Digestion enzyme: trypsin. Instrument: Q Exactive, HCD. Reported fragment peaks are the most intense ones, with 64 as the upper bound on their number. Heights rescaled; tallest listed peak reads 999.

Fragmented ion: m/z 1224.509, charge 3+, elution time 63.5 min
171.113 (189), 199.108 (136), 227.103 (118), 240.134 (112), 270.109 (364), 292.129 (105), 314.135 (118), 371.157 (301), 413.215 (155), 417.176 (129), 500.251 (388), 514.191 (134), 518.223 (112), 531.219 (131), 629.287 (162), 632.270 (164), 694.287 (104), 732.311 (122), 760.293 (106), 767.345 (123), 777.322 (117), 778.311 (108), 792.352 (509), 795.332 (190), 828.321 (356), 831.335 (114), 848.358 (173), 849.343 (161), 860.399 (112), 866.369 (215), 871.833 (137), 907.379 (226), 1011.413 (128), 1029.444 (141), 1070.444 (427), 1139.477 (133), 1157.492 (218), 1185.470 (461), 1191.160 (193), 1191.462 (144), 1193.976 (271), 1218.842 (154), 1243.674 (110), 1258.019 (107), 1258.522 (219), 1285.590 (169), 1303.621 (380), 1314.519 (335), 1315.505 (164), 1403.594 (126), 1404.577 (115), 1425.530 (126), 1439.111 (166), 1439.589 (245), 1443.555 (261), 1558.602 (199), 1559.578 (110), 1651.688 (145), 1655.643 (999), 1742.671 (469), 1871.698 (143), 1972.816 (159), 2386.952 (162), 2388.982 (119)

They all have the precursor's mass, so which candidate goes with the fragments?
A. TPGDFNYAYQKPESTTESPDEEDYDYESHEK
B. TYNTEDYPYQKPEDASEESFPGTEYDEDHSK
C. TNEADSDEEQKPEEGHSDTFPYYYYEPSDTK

A fits best. Tally of matched b and y ions: 29 for A, 1 for B and 0 for C.

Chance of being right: 99%
Peak assignments:
171.113	a2
199.108	b2
227.103	PE internal
270.109	PGD internal
292.129	YQ internal
314.135	PES internal
371.157	b4
413.215	y3
417.176	PGDF internal
500.251	y4
518.223	b5
531.219	PGDFN internal
629.287	y5
632.270	b6
694.287	PGDFNY internal
777.322	b7-H2O
778.311	b7-NH3
792.352	y6
795.332	b7
828.321	y13²⁺
848.358	b8-H2O
849.343	b8-NH3
866.369	b8
871.833	y14²⁺
907.379	y7
1011.413	b9-H2O
1029.444	b9
1070.444	y8
1139.477	b10-H2O
1157.492	b10
1185.470	y9
1193.976	y20²⁺
1218.842	prec-NH3³⁺
1258.019	y21²⁺
1258.522	y21²⁺ 13C
1285.590	b11
1314.519	y10
1403.594	y23²⁺
1425.530	y11-H2O
1439.111	y24²⁺
1443.555	y11
1558.602	y12
1655.643	y13
1742.671	y14
1871.698	y15
2386.952	y20